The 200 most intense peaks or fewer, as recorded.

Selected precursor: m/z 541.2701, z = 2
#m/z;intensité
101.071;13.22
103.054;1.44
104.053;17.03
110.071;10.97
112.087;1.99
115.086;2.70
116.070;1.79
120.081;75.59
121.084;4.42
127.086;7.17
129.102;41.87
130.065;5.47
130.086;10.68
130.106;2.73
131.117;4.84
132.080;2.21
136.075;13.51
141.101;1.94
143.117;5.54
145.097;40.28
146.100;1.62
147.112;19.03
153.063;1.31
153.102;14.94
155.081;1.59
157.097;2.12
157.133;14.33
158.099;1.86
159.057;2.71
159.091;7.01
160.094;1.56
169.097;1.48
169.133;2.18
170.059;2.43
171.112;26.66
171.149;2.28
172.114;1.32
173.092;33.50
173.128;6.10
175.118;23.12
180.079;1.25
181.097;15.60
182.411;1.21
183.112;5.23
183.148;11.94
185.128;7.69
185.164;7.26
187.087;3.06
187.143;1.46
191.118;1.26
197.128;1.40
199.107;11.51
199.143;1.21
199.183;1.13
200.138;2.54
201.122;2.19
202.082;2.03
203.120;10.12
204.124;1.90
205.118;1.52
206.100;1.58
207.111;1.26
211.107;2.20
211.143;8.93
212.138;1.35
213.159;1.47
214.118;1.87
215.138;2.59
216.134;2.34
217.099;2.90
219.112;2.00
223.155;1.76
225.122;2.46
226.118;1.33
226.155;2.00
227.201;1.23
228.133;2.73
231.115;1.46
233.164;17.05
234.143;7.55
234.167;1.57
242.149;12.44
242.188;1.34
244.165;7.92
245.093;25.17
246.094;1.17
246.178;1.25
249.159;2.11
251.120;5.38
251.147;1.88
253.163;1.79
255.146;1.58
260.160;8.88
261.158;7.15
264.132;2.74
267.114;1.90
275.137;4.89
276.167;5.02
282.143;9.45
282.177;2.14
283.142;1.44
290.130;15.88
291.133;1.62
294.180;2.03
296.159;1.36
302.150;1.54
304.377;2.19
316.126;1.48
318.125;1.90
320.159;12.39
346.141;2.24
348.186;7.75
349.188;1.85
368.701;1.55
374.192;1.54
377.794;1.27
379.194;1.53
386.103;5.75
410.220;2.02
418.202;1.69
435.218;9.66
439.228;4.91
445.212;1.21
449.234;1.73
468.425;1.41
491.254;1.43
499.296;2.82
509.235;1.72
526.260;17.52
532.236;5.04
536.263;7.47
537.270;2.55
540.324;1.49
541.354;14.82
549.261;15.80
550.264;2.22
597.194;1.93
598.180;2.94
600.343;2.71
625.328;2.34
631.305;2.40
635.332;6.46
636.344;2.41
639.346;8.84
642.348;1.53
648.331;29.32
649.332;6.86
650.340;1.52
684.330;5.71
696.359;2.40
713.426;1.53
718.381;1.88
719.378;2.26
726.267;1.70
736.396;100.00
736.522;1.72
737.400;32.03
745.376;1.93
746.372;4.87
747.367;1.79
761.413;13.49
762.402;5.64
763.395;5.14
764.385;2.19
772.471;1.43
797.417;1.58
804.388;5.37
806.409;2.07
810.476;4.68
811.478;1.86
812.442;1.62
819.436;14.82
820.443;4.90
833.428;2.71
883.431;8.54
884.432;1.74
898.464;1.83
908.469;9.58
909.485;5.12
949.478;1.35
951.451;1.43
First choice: TPM[+15.9949]PLSYTR
Confidence: high
Runners-up: none in contention
Modifications: oxidation on M3
Formula: C47H76N12O15S
Precursor error: -1.6 ppm
Backbone bonds with an ion: 7 of 8
Order not fixed by the main ion series: T1-P2
Assigned peaks: 736.396 = y6, 737.400 = y6 isotope, 171.112 = a2, 175.118 = y1, 526.260 = y4, 104.053 = imm(M), 181.097 = b2-H2O, 819.436 = y7-CH4SO, 136.075 = imm(Y), 199.107 = b2, 282.143 = b3-CH4SO, 639.346 = y5, 883.431 = y7, 276.167 = y2, 439.228 = y3, 820.443 = y7-CH4SO isotope, 346.141 = b3, 112.087 = imm(R-NH3), 718.381 = y6-H2O, 884.432 = y7 isotope, 509.235 = y4-NH3, 368.701 = y6^2+, 379.194 = b4-CH4SO, 172.114 = a2 isotope, 445.212 = int M[+15.9949]PLS

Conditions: The sample derives from Prorocentrum donghaiense. enzyme=trypsin. Data were collected with HCD fragmentation on Q Exactive HF.